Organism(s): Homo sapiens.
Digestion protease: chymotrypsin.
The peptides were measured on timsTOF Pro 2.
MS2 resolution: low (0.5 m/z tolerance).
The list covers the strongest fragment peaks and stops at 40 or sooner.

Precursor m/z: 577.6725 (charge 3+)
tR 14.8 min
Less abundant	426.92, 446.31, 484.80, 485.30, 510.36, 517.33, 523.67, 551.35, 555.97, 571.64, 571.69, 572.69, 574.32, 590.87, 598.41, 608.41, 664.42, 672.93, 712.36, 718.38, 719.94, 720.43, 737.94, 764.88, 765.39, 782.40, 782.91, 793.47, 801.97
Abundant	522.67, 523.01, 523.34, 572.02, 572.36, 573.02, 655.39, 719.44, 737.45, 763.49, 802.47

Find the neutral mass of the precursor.
1729.996 Da, which is the difference m/z − 1.00728 multiplied by 3.

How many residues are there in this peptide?
It has 14 residues.

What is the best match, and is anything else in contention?
KEEEPVKKVLEKKF
Confidence: almost certain, 99%
Also possible: nothing close

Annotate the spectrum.
551.35 y(4) | 664.42 y(5) | 763.49 y(6) | 446.31 y(7)++ | 510.36 y(8)++ | 608.41 y(10)++ | 672.93 y(11)++ | 737.45 y(12)++ | 801.97 y(13)++ | 712.36 b(6) | 484.80 b(8)++ | 590.87 b(10)++ | 655.39 b(11)++ | 719.44 b(12)++ | 523.01 b(13)+++ | 572.02 prec-H2O+++